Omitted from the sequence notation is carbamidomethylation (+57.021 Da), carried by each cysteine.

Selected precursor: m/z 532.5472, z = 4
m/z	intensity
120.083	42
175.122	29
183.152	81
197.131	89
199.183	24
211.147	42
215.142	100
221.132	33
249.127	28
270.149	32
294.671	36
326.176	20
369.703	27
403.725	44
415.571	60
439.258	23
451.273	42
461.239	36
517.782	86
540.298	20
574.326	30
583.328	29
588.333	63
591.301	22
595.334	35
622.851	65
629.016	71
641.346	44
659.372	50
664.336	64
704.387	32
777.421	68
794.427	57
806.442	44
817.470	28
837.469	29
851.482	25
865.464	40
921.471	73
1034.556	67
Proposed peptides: {"ELTTRPNAPILDFAHYLR": "confident, 99%"}
PTMs: none
Error: +15.2 ppm
Matched intensity: 69%
Source protein: Pyruvate formate-lyase-activating enzyme (pflA, A0A1D2L398)
Protein positions: 147-164
Species: Brochothrix thermosphacta
Measured neutral mass: 2126.160 Da
Residues whose order the peaks leave open: E1-L2, T4-A8, Y16-L17
Peaks accounted for: y1 175.122; y3 451.273; y4 588.333; y4(2+) 294.671; y5 659.372; y6 806.442; y6(2+) 403.725; y7 921.471; y7(2+) 461.239; y8 1034.556; y8(2+) 517.782; y9(2+) 574.326; y10(2+) 622.851; y10(3+) 415.571; y15(3+) 595.334; y16(3+) 629.016; b3-H2O 326.176; b5-H2O 583.328; b7-H2O 794.427; b8-H2O 865.464; a2 215.142; int. PI-CO 183.152; int. PI 211.147; int. PILD 439.258; imm F 120.083

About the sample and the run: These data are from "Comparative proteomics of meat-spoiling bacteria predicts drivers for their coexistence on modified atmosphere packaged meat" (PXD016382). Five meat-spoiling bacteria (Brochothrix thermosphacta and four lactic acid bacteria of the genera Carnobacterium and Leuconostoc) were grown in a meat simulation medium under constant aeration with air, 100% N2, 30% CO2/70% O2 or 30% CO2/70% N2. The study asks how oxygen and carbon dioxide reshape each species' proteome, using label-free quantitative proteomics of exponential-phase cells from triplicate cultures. The protease here was trypsin. The spectra come from Q Exactive HF-X, and fragmentation was by HCD.